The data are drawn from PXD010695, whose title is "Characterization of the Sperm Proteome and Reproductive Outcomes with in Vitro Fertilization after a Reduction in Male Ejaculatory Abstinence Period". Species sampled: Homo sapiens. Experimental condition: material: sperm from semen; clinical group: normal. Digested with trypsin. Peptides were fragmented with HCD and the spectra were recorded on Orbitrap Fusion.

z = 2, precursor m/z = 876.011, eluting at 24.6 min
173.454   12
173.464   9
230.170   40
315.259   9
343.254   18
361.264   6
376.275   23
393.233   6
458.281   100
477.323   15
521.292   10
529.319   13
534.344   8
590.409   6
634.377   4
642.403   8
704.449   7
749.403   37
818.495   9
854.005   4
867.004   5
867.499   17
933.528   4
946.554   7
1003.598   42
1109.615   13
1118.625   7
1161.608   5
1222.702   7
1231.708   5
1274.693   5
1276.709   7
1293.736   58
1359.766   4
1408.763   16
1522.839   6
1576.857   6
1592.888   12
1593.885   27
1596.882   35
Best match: [+229.1629]-LN[+0.9840]AIYQNNLTK[+229.1629]
Confidence in the match: very high
Modifications: a TMT 6/10/11-plex tag on the N-terminus, deamidation on N2 and a TMT 6/10/11-plex tag on K11
Intensity explained: 62%
From protein: Glutathione reductase, mitochondrial (GSR, P00390)
Residues: 154-164
Protein's organism: Homo sapiens
Observed mass: 1750.007 Da
Order not shown by the fragments: none
Fragment assignments: 376.275 (y1) | 477.323 (y2) | 590.409 (y3) | 704.449 (y4) | 818.495 (y5) | 946.554 (y6) | 1109.615 (y7) | 1222.702 (y8) | 1293.736 (y9) | 1408.763 (y10) | 343.254 (b1) | 458.281 (b2) | 529.319 (b3) | 642.403 (b4) | 933.528 (b6) | 1161.608 (b8) | 1274.693 (b9) | 1276.709 (y9-NH3) | 315.259 (a1) | 867.004 (parent-H2O++) | 867.499 (parent-NH3++) | 230.170 (cleaved tag)